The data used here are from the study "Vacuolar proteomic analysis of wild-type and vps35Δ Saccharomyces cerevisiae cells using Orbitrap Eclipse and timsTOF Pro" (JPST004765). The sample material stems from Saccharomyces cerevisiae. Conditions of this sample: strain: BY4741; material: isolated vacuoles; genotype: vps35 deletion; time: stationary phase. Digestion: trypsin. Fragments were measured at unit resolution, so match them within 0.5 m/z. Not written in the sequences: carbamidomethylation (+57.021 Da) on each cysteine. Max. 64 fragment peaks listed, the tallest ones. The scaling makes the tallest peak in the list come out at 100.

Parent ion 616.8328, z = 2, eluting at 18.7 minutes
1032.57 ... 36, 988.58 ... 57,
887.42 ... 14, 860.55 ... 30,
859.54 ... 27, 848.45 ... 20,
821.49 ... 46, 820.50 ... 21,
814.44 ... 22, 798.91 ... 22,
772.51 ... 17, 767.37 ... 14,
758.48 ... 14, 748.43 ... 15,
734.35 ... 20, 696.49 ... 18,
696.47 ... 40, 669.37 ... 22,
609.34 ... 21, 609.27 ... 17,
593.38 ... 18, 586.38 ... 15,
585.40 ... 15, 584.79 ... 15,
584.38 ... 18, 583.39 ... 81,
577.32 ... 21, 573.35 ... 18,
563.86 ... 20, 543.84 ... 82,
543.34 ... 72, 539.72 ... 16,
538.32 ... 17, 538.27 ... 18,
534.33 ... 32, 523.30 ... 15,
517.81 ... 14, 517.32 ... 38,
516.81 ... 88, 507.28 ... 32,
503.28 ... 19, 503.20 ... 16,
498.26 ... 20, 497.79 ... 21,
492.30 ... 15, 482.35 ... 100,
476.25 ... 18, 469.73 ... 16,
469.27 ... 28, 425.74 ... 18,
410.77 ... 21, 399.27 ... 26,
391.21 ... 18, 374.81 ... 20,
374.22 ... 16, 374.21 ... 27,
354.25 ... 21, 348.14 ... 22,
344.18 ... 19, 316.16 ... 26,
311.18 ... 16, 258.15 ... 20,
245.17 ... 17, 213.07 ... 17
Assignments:
245.17 b2
374.21 b3
482.35 y4
543.34 y9 2+
583.39 y5
584.38 y5 M+1
696.47 y6
820.50 a7
848.45 b7
859.54 y7
988.58 y8
Suggested sequence: FPEYITPIPR [0.90]
Mods: none
Calculated monoisotopic mass: 1231.6601 Da
Share of listed intensity explained: 28%
Bond coverage: 7 of 9
From protein: Serine/threonine-protein kinase KIN4 (KIN4, Q01919)
Residues: 278-287
Species: Saccharomyces cerevisiae
Precursor neutral mass: 1231.651 Da
Residues whose order the peaks leave open: I8-R10